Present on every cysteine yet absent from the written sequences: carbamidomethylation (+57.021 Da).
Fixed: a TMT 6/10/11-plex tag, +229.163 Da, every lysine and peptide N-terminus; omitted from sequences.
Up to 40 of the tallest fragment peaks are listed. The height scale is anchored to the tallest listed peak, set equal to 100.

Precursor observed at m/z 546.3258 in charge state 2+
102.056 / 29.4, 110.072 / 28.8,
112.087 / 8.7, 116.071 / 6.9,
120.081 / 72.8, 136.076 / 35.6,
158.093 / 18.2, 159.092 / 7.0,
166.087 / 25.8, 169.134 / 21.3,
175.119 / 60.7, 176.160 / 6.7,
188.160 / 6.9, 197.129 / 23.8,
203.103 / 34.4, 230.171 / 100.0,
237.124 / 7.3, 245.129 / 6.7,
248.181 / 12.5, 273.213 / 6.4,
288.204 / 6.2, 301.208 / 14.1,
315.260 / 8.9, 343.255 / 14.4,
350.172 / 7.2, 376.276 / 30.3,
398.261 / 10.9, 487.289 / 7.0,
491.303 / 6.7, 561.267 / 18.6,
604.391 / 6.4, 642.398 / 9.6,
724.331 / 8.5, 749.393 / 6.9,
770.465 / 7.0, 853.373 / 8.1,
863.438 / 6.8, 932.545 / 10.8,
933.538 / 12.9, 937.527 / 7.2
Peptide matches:
1. LLGEQFR	0.75
2. LLEQGFR	0.20
Matched peaks (top candidate):
imm. E	102.056
imm. R-NH3	112.087
imm. F	120.081
y1-NH3+	158.093
y1+	175.119
whole tag	230.171
a1+	315.260
b1+	343.255
b4+	642.398
y6+	749.393
b5+	770.465

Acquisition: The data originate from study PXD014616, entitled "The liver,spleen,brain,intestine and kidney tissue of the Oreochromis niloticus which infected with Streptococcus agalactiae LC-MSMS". The sample was prepared from Oreochromis niloticus niloticus. Enzymatic digestion was performed using trypsin. Instrument: Q Exactive; fragmentation: HCD.